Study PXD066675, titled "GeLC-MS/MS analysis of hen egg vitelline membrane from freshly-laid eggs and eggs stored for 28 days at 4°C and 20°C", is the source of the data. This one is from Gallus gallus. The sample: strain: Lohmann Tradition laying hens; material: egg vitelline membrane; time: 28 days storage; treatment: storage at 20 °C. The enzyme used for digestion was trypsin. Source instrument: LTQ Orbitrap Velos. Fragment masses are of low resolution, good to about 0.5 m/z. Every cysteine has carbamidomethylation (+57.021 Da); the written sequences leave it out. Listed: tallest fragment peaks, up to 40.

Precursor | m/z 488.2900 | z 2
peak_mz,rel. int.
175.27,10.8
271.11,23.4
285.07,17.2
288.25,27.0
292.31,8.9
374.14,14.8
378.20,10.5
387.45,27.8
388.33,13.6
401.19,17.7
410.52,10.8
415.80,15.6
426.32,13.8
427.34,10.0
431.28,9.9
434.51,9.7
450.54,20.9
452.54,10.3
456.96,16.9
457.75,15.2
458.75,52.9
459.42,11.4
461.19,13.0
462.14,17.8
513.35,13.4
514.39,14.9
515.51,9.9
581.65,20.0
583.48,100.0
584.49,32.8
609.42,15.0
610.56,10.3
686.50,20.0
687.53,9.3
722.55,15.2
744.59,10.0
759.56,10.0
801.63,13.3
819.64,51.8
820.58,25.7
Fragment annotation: y1 +R at 175.27, y5 at 609.42, y6 +L at 722.55, y7 +P at 819.64, y7++ at 410.52, b5 at 581.65, b6 +Y at 744.59, b7 +G at 801.63, y7 13C at 820.58
Suggested sequence: RPLTLYGR
Estimated probability: 0.99
Next best: nothing close
Modified residues: none
Molecular formula: C44H74N14O11
Calculated monoisotopic mass: 974.5661 Da
Precursor error: -0.7 ppm
Explained intensity: 22%
Backbone bonds with an ion: 6 of 7
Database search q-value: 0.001
Source protein: Cadherin-1 (CDH1, P08641)
Residues: 94-101
Precursor neutral mass: 974.565 Da
Order not shown by the fragments: T4-L5